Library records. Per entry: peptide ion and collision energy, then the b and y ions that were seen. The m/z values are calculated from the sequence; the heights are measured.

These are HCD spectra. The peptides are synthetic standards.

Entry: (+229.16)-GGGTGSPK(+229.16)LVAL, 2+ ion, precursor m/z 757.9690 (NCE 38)
• 203.139|2 [y2]
• 287.192|11 [b1]
• 344.213|6 [b2]
• 401.235|6 [b3]
• 502.282|8 [b4]
• 550.827|74 [b8++]
• 559.304|9 [b5]
• 607.369|100 [b9++]
• 646.336|23 [b6]
• 656.903|87 [b10++]
• 692.422|40 [b11++]
• 772.549|1 [y5]
• 869.602|13 [y6]
• 956.634|2 [y7]
• 1013.656|3 [y8]
• 1114.703|1 [y9]
• 1171.725|1 [y10]
• 1228.746|3 [y11]

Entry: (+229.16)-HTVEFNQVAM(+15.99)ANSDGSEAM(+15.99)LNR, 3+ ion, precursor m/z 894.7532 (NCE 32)
• 175.119|12 [y1]
• 289.162|6 [y2]
• 348.698|12 [b4++]
• 367.229|3 [b1]
• 402.246|6 [y3]
• 422.232|9 [b5++]
• 468.277|9 [b2]
• 479.253|27 [b6++]
• 543.282|100 [b7++]
• 567.345|15 [b3]
• 592.817|27 [b8++]
• 620.318|9 [y5]
• 628.335|18 [b9++]
• 696.388|24 [b4]
• 701.853|9 [b10++]
• 749.361|3 [y6]
• 836.393|6 [y7]
• 843.456|18 [b5]
• 893.415|18 [y8]
• 957.499|24 [b6]
• 1008.441|12 [y9]
• 1085.558|24 [b7]
• 1095.474|18 [y10]
• 1184.626|21 [b8]
• 1209.516|18 [y11]
• 1255.663|12 [b9]
• 1280.554|12 [y12]
• 1427.589|3 [y13]
• 1498.626|9 [y14]

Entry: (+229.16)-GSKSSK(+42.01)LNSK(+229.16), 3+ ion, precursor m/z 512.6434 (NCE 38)
• 376.276|43 [y1]
• 463.308|62 [y2]
• 502.319|20 [b3]
• 577.351|100 [y3]
• 589.351|15 [b4]
• 676.383|16 [b5]
• 690.435|45 [y4]
• 846.488|14 [b6]
• 860.540|7 [y5]

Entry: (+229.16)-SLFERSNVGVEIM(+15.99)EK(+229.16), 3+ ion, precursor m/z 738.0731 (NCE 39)
• 317.202|24 [b1]
• 376.276|80 [y1]
• 430.286|25 [b2]
• 431.753|14 [b5++]
• 475.269|4 [b6++]
• 505.318|45 [y2]
• 532.290|24 [b7++]
• 577.355|24 [b3]
• 581.825|10 [b8++]
• 610.335|36 [b9++]
• 652.354|7 [y3]
• 659.869|30 [b10++]
• 706.397|37 [b4]
• 724.391|100 [b11++]
• 765.438|7 [y4]
• 780.933|22 [b12++]
• 854.451|4 [b13++]
• 894.480|4 [y5]
• 918.972|3 [b14++]
• 1063.573|4 [b7]
• 1219.663|5 [b9]
• 1318.732|5 [b10]
• 1447.774|8 [b11]

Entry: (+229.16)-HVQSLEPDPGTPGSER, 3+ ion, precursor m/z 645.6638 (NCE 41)
• 175.119|20 [y1]
• 184.118|2 [b1++]
• 233.652|3 [b2++]
• 273.138|8 [y5++]
• 297.682|31 [b3++]
• 304.162|2 [y2]
• 341.198|28 [b4++]
• 367.229|77 [b1]
• 391.194|3 [y3]
• 400.698|5 [y8++]
• 448.215|9 [y4]
• 466.298|51 [b2]
• 545.268|55 [y5]
• 594.356|28 [b3]
• 646.315|7 [y6]
• 681.388|31 [b4]
• 703.337|18 [y7]
• 794.472|9 [b5]
• 800.390|100 [y8]
• 915.417|2 [y9]
• 923.515|9 [b6]
• 1012.469|4 [y10]
• 1135.594|1 [b8]

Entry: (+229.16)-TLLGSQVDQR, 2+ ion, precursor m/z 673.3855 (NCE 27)
• 175.119|6 [y1]
• 303.178|100 [y2]
• 331.218|7 [b1]
• 418.204|1 [y3]
• 444.302|9 [b2]
• 557.386|10 [b3]
• 614.407|3 [b4]
• 645.331|1 [y5]
• 701.440|3 [b5]
• 732.363|1 [y6]
• 789.385|8 [y7]
• 829.498|6 [b6]
• 902.469|6 [y8]
• 928.567|6 [b7]
• 1015.553|6 [y9]
• 1043.593|71 [b8]
• 1171.652|3 [b9]

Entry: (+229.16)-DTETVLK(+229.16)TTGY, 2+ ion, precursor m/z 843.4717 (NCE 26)
• 345.197|40 [b1]
• 575.287|40 [b3]
• 623.376|100 [b7++]
• 673.900|60 [b8++]
• 676.335|20 [b4]
• 724.424|100 [b9++]
• 752.935|80 [b10++]
• 775.404|40 [b5]
• 798.456|40 [y5]
• 888.488|40 [b6]
• 911.540|60 [y6]
• 1010.608|20 [y7]
• 1111.656|40 [y8]
• 1341.746|40 [y10]

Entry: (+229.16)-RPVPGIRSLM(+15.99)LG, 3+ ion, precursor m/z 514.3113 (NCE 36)
• 189.123|100 [y2]
• 193.639|47 [b1++]
• 242.166|9 [b2++]
• 291.700|58 [b3++]
• 336.159|9 [y3]
• 340.226|12 [b4++]
• 368.737|16 [b5++]
• 386.271|28 [b1]
• 425.279|21 [b6++]
• 503.330|21 [b7++]
• 546.846|19 [b8++]
• 582.393|14 [b3]
• 603.388|40 [b9++]
• 676.905|49 [b10++]
• 862.482|9 [y8]
• 959.534|26 [y9]

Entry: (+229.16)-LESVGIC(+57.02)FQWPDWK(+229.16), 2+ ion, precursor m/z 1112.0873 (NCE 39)
• 343.254|25 [b1]
• 376.276|33 [y1]
• 472.297|38 [b2]
• 559.329|41 [b3]
• 562.355|100 [y2]
• 618.324|2 [y7++]
• 658.397|23 [b4]
• 677.382|5 [y3]
• 715.419|41 [b5]
• 774.435|69 [y4]
• 828.503|23 [b6]
• 960.514|17 [y5]
• 988.534|14 [b7]
• 1088.573|3 [y6]
• 1135.602|8 [b8]
• 1235.641|7 [y7]
• 1263.661|14 [b9]
• 1395.672|3 [y8]
• 1449.740|3 [b10]
• 1565.777|2 [y10]
• 1661.819|1 [b12]